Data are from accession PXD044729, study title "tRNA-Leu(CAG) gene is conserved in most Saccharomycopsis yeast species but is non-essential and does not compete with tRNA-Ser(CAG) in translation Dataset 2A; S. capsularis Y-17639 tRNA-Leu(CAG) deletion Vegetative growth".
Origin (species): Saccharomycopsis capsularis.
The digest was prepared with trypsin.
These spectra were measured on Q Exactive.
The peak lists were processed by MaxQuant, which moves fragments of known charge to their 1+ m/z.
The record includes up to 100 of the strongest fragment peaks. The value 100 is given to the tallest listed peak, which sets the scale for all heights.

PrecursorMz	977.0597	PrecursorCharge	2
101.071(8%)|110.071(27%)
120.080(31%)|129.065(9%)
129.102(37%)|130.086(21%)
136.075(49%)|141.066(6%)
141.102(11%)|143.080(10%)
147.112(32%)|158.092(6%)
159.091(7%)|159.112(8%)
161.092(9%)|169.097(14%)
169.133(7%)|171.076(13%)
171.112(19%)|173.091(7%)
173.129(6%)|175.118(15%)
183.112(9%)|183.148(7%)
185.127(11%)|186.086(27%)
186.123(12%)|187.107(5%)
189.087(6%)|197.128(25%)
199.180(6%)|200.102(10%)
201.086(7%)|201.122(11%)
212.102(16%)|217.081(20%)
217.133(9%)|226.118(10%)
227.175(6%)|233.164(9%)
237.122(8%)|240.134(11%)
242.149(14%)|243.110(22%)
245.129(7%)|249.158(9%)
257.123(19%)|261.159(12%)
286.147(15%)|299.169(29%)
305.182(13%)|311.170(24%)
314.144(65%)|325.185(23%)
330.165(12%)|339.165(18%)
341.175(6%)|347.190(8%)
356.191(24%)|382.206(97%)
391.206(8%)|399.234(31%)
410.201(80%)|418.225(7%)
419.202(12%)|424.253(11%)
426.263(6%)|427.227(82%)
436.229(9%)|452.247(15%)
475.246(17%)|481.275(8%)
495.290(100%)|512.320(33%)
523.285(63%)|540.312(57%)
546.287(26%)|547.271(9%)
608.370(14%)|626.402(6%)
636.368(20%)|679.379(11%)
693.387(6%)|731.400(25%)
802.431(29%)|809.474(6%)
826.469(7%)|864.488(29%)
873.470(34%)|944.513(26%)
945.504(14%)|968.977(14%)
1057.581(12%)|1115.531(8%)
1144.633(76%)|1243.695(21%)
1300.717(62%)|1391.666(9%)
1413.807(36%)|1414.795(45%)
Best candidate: LGANAILGVSLAAAK[Carbamidomethyl]AGAAEK
ID confidence: 0.90
Molecular formula: C85H149N25O27
Theoretical neutral mass: 1952.1055 Da
Precursor mass error: -0.3 ppm
Matched intensity: 59%
Cleavages seen: 18 of 20
Observed mass: 1952.105 Da
Residues the ladder does not order: L1-G2, A19-E20
Ions assigned: 147.11 is y1 | 347.19 is y3 | 418.23 is y4 | 475.25 is y5 | 546.29 is y6 | 731.40 is y7 | 802.43 is y8 | 873.47 is y9 | 944.51 is y10 | 1057.58 is y11 | 1144.63 is y12 | 1243.70 is y13 | 1300.72 is y14 | 1413.81 is y15 | 171.11 is b2 | 242.15 is b3 | 356.19 is b4 | 427.23 is b5 | 540.31 is b6 | 809.47 is b9 | 129.10 is y1-H2O | 130.09 is y1-NH3 | 330.17 is y3-NH3 | 339.17 is b4-NH3 | 410.20 is b5-NH3 | 523.29 is b6-NH3 | 636.37 is b7-NH3 | 693.39 is b8-NH3 | 399.23 is a5 | 512.32 is a6 | 101.07 is int. GA-CO | 129.07 is int. GA | 143.08 is int. AA | 158.09 is int. AN-CO | 159.11 is int. VS-CO | 169.10 is int. VS-H2O | 173.09 is int. AE-CO | 173.13 is int. SL-CO | 183.11 is int. SL-H2O | 185.13 is int. AI | 186.09 is int. AN | 187.11 is int. VS | 199.18 is int. IL-CO | 200.10 is int. AGA | 201.09 is int. AE | 201.12 is int. SL | 227.18 is int. IL | 243.11 is int. GAN | 257.12 is int. ANA | 299.17 is int. NAI | 314.14 is int. GANA